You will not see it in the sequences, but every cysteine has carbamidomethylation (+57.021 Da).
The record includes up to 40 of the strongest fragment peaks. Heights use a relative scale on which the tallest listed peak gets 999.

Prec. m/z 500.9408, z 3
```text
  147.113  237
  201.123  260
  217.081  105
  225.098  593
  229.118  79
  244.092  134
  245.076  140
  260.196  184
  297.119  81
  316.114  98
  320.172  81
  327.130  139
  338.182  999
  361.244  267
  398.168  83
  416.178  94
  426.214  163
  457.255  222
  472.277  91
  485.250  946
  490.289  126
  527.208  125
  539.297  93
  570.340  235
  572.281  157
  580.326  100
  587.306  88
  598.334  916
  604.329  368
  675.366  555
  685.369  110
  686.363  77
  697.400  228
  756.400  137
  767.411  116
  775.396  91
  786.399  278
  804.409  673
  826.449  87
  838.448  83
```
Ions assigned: y1 = 147.113, y2 = 260.196, y3 = 361.244, y4 = 490.289, y5 = 604.329, y6 = 675.366, y7 = 804.409, b2 = 225.098, b3 = 338.182, b4 = 485.250, b5 = 598.334, b6 = 697.400, b7 = 826.449, y4-H2O = 472.277, y5-NH3 = 587.306, y7-H2O = 786.399, b3-H2O = 320.172, b5-H2O = 580.326, a4 = 457.255, a5 = 570.340, VE-CO internal = 201.123, VE internal = 229.118, NE internal = 244.092, ANET internal = 416.178
ID: SHLFLVEANETLK
Certainty: 0.99
Modifications: none; Elemental formula: C68H109N17O21; Monoisotopic mass: 1499.7984 Da; Cleavages seen: 11 of 12; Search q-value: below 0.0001; Organism: Bdellovibrio bacteriovorus

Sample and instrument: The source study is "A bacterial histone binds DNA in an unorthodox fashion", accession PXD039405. Digestion protease: trypsin. Peptide fragmentation: HCD.